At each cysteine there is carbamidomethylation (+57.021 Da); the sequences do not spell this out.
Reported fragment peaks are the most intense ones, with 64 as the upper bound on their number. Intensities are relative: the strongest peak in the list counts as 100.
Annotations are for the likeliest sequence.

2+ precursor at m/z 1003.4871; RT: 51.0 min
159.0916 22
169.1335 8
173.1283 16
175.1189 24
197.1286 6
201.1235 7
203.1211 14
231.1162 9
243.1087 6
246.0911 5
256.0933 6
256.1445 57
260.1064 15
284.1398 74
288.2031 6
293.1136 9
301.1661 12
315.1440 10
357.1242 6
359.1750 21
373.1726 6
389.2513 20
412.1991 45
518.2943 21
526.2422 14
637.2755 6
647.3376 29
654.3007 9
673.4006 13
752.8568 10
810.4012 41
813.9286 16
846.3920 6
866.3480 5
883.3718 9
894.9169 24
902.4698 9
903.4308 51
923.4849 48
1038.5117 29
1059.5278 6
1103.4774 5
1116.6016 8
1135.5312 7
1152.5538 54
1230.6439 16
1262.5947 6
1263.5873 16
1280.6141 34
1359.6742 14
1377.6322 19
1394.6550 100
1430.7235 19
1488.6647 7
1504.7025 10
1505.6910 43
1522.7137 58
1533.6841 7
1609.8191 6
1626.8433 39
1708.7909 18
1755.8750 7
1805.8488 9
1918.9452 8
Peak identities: y1 at 175.1189, y2 at 288.2031, y3 at 389.2513, y4 at 518.2943, y5 at 647.3376, y6 at 810.4012, y7 at 923.4849, y8 at 1038.5117, y9 at 1152.5538, y10 at 1280.6141, y11 at 1394.6550, y12 at 1522.7137, y13 at 1708.7909, y14 at 1805.8488, y14^2 at 903.4308, y15 at 1918.9452, b2 at 201.1235, b12 at 1488.6647, y9-NH3 at 1135.5312, y10-H2O at 1262.5947, y10-NH3 at 1263.5873, y11-NH3 at 1377.6322, y12-H2O at 1504.7025, y12-NH3 at 1505.6910, y12-H2O^2 at 752.8568, y13-NH3^2 at 846.3920, y14-NH3^2 at 894.9169, a2 at 173.1283, int(QN) at 243.1087, int(PW-CO) at 256.1445, int(PW) at 284.1398, int(YE) at 293.1136, int(WQ) at 315.1440, int(PWQ) at 412.1991, int(PWQN) at 526.2422, int(PWQNQ) at 654.3007, immonium W at 159.0916
ID: SLPWQNQNDLYEETLR
Probability: 99%
Modified residues: none
Chemical formula: C88H132N24O30
Calculated monoisotopic mass: 2004.9541 Da
Precursor mass error: +2.8 ppm
Cleavages seen: 15 of 15
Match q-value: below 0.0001

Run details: Sample origin: Arabidopsis thaliana. Sample conditions: material: whole seedlings; time: 11 days old. The sample was digested using trypsin. Spectra from Orbitrap Fusion Lumos, fragmentation method HCD.